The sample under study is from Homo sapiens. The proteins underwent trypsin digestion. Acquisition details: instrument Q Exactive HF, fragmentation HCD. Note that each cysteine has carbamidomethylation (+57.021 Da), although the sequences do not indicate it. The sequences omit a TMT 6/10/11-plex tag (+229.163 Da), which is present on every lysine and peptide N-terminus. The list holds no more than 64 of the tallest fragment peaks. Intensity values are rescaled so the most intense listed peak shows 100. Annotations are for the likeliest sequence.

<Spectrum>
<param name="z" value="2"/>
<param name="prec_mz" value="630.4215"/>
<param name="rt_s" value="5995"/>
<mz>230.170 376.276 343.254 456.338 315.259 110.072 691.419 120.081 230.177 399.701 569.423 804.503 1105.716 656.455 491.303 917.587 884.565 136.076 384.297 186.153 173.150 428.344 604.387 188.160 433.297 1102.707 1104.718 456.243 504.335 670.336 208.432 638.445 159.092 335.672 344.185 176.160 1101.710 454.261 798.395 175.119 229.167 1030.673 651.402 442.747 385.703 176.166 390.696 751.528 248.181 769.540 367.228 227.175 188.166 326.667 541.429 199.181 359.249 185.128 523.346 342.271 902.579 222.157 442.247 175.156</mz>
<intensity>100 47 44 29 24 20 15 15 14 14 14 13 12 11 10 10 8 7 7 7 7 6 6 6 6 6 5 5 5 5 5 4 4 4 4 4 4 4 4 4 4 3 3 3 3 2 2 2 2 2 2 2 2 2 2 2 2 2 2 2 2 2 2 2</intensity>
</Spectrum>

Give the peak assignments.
{"IL-CO internal": 199.181, "IL internal": 227.175, "whole tag": 230.170, "a1": 315.259, "b1": 343.254, "y1-NH3": 359.249, "y1": 376.276, "a2": 428.344, "b2": 456.338, "y2": 491.303, "a3": 541.429, "b3": 569.423, "y3": 604.387, "b4-H2O": 638.445, "b4": 656.455, "y4": 691.419, "b5-H2O": 751.528, "b5": 769.540, "y5": 804.503, "b6": 884.565, "y6": 917.587}

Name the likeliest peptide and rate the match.
* LILSLDK (85%)
* ILLSLDK (5%)
* LLISLDK (5%)
Apparently also in the isolation window: SHTDQLVLIFAGK (3+, m/z 629.71): y2 433.297, b2 454.261, y3 504.335, y4 651.402, b4 670.336, b5 798.395